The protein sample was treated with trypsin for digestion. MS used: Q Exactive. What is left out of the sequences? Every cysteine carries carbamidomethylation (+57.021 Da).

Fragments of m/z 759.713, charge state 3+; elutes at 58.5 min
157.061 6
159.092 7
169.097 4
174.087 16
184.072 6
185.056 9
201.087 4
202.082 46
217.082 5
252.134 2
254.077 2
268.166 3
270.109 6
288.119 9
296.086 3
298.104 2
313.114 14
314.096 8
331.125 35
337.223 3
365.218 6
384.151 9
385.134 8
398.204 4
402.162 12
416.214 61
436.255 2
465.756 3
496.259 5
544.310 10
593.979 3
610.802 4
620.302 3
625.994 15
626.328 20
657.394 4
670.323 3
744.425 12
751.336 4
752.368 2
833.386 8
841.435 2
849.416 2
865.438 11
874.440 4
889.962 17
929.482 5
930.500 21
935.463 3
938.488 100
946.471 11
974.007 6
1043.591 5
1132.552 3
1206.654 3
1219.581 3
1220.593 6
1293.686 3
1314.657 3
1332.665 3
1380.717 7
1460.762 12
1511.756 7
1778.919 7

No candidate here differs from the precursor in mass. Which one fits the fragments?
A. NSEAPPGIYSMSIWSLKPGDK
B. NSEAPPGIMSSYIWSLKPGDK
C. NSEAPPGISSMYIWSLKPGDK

B fits best.

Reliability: 99%
Ion assignments:
m/z 159.092: immonium W
m/z 169.097: internal-AP
m/z 174.087: a2
m/z 184.072: b2-H2O
m/z 185.056: b2-NH3
m/z 201.087: internal-EA
m/z 202.082: b2
m/z 217.082: internal-SE
m/z 252.134: internal-PPG
m/z 268.166: internal-PGI
m/z 270.109: internal-PGD
m/z 288.119: internal-SEA
m/z 313.114: b3-H2O
m/z 314.096: b3-NH3
m/z 331.125: b3
m/z 365.218: internal-PPGI
m/z 384.151: b4-H2O
m/z 385.134: b4-NH3
m/z 398.204: y4-H2O
m/z 402.162: b4
m/z 416.214: y4
m/z 465.756: y8^2
m/z 496.259: internal-PPGIM
m/z 544.310: y5
m/z 657.394: y6
m/z 744.425: y7
m/z 841.435: y15^2
m/z 889.962: y16^2
m/z 929.482: y17-H2O^2
m/z 930.500: y8
m/z 938.488: y17^2
m/z 974.007: y18^2
m/z 1043.591: y9
m/z 1206.654: y10
m/z 1293.686: y11
m/z 1380.717: y12
m/z 1511.756: y13
m/z 1778.919: y16